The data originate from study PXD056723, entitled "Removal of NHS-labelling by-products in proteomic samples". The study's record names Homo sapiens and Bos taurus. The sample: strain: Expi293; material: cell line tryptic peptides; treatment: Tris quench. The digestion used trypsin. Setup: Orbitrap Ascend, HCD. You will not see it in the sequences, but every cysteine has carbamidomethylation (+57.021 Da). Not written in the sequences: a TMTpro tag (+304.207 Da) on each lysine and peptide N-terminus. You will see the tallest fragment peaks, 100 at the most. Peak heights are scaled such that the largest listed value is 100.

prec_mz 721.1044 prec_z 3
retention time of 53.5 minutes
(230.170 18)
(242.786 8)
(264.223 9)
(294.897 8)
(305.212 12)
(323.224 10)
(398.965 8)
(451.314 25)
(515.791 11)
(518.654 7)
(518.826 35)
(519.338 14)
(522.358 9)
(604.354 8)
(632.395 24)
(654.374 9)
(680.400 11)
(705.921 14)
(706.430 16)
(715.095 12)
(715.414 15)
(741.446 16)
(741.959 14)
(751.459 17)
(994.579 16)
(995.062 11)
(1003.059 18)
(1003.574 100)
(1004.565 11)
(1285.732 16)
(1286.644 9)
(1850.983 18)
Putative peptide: AKLDVQFAGTAK
Estimated confidence: 99%
Chemical formula: C80[13C]21H168N18[15N]6O26
Monoisotopic mass: 2160.3088 Da
Matched intensity: 31%
Protein match: Filamin-C (FLNC, Q14315)
Position in protein: 900-911
Residues the ladder does not order: A1-D4, V5-Q6, G9-T10
Interpreted peaks:
whole tag: 305.21
y1: 451.31
b4 2+: 518.83
y2: 522.36
b6 2+: 632.40
b7 2+: 705.92
precursor-H2O 3+: 715.10
b8 2+: 741.45
y5: 751.46